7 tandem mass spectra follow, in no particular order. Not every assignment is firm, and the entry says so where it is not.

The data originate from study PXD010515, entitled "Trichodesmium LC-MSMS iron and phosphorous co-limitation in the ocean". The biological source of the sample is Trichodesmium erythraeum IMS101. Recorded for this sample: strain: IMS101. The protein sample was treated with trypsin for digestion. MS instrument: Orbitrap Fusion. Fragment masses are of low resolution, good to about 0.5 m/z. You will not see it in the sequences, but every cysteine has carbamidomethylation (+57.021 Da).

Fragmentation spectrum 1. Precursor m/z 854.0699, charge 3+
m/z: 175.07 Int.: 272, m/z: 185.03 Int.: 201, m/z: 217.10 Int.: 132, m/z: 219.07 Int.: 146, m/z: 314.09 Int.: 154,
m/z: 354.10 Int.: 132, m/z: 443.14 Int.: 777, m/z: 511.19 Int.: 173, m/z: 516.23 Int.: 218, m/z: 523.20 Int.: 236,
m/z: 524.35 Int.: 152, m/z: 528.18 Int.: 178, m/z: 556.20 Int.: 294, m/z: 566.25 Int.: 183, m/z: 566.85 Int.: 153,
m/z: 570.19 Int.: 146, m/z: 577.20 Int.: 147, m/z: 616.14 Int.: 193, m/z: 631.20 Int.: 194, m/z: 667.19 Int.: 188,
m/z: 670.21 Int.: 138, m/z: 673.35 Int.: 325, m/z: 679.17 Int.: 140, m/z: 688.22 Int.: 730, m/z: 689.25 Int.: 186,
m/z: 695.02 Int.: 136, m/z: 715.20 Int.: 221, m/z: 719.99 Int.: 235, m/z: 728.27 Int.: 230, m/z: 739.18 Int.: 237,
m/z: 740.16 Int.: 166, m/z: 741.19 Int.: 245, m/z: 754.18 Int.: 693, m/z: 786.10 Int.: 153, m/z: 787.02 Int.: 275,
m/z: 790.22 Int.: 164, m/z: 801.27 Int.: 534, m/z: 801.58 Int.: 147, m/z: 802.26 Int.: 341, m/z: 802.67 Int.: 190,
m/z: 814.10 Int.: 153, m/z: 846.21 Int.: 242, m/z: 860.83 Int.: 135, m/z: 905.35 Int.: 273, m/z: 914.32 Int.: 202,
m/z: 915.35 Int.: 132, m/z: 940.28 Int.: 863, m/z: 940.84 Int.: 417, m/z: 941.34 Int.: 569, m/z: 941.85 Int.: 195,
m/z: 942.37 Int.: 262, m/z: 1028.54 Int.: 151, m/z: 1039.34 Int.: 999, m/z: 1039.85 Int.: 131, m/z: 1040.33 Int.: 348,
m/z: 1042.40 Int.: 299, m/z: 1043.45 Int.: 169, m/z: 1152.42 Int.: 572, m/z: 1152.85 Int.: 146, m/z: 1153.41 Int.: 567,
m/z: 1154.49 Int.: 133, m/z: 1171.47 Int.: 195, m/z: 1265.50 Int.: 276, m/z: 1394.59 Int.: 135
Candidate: unknown

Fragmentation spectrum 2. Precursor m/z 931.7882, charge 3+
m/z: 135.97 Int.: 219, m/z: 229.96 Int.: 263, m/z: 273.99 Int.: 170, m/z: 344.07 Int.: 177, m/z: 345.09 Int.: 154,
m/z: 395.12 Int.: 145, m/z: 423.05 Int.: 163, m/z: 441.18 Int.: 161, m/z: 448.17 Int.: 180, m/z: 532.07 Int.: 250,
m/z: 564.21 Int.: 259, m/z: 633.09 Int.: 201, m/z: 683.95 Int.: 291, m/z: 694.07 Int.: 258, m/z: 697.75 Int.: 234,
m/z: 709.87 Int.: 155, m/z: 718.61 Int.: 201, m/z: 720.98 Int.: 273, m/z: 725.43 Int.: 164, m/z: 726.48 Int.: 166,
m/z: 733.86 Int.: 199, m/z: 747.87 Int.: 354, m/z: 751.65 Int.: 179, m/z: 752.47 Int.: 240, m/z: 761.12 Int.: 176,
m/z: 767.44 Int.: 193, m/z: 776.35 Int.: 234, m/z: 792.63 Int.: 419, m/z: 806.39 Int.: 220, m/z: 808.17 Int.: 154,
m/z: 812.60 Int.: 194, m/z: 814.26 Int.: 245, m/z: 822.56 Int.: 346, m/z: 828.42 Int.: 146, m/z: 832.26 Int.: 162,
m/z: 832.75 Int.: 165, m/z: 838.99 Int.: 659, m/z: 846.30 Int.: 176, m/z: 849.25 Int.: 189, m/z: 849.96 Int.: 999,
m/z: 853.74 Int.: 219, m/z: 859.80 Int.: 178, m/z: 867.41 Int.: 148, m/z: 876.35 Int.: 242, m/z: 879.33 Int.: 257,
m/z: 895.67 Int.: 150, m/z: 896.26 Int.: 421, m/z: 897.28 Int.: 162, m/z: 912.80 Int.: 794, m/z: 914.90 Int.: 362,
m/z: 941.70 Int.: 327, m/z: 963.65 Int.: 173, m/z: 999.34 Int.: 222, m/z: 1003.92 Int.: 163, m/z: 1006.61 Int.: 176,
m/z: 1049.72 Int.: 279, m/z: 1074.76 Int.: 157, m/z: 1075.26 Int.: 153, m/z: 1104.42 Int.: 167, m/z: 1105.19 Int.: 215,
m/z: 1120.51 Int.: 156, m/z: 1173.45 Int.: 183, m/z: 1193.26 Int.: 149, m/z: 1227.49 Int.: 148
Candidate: no peptide assigned

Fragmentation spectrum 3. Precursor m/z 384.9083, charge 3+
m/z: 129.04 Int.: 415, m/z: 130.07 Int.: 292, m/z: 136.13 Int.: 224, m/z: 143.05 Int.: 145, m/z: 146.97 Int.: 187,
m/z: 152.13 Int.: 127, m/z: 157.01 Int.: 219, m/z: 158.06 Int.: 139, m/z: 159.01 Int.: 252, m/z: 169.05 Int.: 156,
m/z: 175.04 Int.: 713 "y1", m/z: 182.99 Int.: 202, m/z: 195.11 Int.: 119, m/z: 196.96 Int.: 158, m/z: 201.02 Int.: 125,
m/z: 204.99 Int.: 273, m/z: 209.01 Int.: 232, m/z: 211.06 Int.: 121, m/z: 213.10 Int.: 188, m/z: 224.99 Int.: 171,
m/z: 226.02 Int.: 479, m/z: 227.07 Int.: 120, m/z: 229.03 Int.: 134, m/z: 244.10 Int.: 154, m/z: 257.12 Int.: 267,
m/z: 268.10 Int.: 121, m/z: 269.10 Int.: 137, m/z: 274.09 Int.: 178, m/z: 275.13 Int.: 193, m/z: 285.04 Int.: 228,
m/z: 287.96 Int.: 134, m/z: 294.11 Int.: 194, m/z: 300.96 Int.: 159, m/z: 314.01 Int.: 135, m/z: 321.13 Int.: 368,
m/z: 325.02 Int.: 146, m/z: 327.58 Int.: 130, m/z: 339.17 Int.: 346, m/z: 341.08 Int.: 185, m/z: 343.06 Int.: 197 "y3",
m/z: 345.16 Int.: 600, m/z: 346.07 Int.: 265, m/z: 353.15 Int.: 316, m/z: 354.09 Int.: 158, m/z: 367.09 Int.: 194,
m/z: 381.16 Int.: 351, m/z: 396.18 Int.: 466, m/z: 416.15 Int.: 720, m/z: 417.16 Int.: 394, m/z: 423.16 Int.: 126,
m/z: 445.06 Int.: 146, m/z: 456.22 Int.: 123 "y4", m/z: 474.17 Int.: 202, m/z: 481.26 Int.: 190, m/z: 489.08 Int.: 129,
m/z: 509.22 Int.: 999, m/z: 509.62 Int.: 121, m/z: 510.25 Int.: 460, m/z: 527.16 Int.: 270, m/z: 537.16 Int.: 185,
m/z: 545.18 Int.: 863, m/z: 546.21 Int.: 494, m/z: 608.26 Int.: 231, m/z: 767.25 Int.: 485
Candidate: KVLINEIAPR
Match probability: 0.45

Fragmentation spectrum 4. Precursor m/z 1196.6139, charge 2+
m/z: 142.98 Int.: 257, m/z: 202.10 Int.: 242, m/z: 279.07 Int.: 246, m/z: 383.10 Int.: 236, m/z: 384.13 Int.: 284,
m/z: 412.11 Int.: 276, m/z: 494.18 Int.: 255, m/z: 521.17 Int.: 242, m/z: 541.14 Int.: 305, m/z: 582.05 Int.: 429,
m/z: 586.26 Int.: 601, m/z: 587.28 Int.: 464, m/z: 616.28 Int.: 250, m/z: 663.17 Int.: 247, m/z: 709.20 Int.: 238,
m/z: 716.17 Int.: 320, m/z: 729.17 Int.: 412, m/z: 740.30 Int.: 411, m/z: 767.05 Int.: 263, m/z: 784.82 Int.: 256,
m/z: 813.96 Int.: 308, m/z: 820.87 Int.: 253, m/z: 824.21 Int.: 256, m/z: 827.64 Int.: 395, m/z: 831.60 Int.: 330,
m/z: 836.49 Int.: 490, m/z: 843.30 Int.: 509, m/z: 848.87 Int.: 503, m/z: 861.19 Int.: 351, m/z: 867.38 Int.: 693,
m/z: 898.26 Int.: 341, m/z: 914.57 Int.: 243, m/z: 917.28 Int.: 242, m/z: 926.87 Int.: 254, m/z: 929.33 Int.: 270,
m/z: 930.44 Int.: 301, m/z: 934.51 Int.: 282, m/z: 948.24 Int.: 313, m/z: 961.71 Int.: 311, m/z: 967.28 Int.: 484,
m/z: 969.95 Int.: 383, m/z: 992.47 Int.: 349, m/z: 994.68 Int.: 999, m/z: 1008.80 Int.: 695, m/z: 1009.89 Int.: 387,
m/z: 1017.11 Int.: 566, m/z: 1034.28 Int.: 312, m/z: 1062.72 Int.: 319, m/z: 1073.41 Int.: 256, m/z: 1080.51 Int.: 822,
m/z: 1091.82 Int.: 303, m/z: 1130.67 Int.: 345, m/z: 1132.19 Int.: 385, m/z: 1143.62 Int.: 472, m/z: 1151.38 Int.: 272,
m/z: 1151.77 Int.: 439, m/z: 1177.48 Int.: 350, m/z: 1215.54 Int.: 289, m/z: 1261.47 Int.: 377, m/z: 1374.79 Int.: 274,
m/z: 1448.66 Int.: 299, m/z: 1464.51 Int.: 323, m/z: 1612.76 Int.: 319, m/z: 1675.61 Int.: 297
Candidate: no confident match

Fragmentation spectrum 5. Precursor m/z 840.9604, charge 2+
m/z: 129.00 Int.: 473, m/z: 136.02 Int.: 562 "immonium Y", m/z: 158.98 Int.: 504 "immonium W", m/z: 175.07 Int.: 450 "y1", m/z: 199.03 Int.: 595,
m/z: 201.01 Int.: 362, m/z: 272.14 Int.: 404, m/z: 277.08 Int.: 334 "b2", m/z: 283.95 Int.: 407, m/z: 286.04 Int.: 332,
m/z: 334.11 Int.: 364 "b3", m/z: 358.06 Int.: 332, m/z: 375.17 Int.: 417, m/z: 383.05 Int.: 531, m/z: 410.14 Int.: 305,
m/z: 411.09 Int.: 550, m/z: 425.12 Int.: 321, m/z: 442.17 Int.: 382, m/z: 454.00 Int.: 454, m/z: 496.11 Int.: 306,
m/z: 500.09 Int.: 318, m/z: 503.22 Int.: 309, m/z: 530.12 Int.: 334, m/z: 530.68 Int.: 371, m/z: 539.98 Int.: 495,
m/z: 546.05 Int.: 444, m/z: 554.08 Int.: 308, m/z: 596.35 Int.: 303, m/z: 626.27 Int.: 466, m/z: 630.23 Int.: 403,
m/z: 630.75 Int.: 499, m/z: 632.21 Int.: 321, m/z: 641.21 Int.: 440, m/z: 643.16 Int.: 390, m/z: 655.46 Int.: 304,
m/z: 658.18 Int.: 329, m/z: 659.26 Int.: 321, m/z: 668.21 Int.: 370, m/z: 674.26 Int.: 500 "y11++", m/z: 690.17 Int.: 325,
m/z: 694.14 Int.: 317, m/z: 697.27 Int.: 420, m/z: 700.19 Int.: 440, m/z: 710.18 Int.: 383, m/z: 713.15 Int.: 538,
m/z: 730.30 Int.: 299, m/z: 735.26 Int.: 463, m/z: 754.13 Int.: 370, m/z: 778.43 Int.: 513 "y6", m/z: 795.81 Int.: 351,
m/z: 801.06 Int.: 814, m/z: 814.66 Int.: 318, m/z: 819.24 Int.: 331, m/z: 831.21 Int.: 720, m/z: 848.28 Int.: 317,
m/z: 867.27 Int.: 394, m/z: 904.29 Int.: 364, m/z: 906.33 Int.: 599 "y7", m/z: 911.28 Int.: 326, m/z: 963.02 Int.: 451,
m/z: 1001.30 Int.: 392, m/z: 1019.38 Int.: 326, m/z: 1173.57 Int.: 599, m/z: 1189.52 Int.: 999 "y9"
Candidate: LYGASPWQTLIYLR
Match probability: 0.50

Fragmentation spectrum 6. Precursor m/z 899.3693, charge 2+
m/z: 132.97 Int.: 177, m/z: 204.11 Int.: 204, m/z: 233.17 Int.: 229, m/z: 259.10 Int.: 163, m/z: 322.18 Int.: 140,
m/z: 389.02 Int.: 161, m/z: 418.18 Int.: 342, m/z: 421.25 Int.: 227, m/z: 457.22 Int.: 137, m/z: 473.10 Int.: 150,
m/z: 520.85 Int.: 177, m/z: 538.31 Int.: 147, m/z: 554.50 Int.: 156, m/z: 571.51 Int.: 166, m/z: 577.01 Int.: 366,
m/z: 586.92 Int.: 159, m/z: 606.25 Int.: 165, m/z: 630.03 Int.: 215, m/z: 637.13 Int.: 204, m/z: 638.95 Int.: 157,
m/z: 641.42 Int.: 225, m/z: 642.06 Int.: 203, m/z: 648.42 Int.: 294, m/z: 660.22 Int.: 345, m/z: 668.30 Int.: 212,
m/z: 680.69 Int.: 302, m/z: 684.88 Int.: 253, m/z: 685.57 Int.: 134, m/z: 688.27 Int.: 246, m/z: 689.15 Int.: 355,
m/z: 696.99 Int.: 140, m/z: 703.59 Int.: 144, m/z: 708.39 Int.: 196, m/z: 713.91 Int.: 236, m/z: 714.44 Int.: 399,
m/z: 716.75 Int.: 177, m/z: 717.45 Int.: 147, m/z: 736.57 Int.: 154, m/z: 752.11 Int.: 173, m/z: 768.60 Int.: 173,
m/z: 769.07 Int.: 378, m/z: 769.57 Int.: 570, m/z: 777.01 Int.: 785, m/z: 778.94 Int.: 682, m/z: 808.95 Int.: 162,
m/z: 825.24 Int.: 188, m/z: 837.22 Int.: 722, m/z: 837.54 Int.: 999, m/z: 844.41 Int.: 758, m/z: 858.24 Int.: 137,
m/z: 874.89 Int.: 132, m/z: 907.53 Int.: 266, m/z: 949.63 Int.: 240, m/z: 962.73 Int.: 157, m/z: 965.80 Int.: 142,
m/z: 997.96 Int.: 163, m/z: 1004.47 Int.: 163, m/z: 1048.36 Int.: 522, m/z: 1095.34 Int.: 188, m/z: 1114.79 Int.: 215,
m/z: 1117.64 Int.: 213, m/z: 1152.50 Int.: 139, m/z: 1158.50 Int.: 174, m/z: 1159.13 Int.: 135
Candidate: not identified

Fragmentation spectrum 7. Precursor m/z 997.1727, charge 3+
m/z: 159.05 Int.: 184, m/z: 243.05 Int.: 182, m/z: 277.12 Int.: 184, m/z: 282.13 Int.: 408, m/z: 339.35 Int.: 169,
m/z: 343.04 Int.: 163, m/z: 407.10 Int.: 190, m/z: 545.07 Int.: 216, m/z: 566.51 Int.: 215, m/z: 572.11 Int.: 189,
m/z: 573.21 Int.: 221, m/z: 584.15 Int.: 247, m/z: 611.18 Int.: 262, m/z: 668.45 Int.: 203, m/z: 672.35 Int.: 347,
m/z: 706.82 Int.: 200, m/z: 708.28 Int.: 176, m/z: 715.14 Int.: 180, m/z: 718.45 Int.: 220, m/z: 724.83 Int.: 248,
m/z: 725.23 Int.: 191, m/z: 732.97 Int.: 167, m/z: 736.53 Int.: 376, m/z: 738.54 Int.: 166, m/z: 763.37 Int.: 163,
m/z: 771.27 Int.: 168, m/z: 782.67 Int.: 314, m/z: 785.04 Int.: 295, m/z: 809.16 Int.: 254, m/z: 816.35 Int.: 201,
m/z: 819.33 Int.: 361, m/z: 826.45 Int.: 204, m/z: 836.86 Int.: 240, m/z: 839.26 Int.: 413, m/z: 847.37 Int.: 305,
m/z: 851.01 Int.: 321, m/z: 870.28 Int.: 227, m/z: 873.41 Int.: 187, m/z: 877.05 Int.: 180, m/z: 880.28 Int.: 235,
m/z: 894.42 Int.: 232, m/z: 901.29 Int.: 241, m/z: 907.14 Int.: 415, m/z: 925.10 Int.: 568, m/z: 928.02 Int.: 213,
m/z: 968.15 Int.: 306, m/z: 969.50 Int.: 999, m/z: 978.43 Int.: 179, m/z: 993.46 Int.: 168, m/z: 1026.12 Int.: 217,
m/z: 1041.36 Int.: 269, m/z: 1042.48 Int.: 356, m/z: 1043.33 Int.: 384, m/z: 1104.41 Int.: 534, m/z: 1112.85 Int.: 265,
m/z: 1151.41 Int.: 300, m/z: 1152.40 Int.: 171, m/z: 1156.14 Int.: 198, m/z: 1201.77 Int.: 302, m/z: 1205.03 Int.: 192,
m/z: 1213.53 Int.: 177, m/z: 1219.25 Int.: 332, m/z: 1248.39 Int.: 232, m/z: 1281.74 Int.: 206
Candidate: no peptide assigned